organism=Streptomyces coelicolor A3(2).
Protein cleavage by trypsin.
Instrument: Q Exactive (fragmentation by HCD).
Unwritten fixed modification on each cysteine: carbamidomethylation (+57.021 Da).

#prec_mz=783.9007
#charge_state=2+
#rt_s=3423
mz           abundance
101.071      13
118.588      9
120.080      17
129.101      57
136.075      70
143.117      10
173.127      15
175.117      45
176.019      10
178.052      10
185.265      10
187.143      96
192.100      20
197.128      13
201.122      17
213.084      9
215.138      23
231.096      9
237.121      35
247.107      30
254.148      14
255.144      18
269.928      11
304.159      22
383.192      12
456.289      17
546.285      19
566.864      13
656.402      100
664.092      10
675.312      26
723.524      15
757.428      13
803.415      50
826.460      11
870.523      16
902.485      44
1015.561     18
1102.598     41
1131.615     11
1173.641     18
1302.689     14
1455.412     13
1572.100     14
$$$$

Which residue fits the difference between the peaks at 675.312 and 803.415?
With a residue mass of 128.095, lysine (K) matches the gap of 128.103.

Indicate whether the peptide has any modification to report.
No modifications to list.

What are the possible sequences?
* YTEASLVKELEER, 0.99

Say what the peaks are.
immonium Y at 136.075; y1 at 175.117; a2 at 237.121; b2-H2O at 247.107; y2 at 304.159; y4 at 546.285; y5 at 675.312; y6 at 803.415; y7 at 902.485; y8 at 1015.561; y9 at 1102.598; y10 at 1173.641; y11 at 1302.689